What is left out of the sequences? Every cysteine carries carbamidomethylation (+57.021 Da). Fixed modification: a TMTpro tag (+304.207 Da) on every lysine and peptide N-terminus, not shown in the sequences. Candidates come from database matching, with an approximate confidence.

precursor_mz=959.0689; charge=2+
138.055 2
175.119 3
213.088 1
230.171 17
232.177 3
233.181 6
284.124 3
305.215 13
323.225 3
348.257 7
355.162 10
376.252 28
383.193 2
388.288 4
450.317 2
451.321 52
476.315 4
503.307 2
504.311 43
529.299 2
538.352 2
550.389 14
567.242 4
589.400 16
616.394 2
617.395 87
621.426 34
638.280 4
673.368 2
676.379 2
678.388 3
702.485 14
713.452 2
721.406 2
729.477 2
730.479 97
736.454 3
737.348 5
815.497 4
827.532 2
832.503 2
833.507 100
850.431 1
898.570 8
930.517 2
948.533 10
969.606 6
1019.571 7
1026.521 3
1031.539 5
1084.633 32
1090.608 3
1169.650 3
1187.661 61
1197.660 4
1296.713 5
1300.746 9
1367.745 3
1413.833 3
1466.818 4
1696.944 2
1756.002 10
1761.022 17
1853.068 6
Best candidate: AQLLPAADPDAVK, near certain
Modified residues: only the fixed ones; Chemical formula: C74[13C]14H147N17[15N]4O25; Calculated mass: 1916.1228 Da; Precursor mass error: +0.2 ppm; Intensity explained: 85%; Organism: Python bivittatus; Neutral mass: 1916.123 Da; Order taken from the database: none
Labelled peaks: {"213.088": "int DP", "284.124": "int ADP", "305.215": "cleaved tag", "348.257": "a1", "355.162": "int PAAD", "376.252": "b1", "383.193": "int PDAV", "451.321": "y1", "476.315": "a2", "504.311": "b2", "550.389": "y2", "567.242": "int PAADPD", "589.400": "a3", "617.395": "b3", "621.426": "y3", "702.485": "a4", "713.452": "b4-NH3", "730.479": "b4", "736.454": "y4", "815.497": "y5-H2O", "827.532": "b5", "833.507": "y5", "898.570": "b6", "930.517": "y6-H2O", "948.533": "y6", "969.606": "b7", "1019.571": "y7", "1084.633": "b8", "1090.608": "y8", "1169.650": "y9-H2O", "1187.661": "y9", "1296.713": "b10", "1300.746": "y10", "1367.745": "b11", "1413.833": "y11", "1466.818": "b12"}

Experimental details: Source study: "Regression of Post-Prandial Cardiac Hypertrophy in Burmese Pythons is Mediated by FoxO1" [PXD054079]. In terms of species, the sample is from Python bivittatus. Sample details: material: heart ventricle tissue; mixed: pooled feeding timepoints (TMT multiplex). Cleavage enzyme: trypsin. Acquisition instrument: Q Exactive HF-X. Where isotope peaks gave a fragment's charge, it was converted to its singly charged m/z.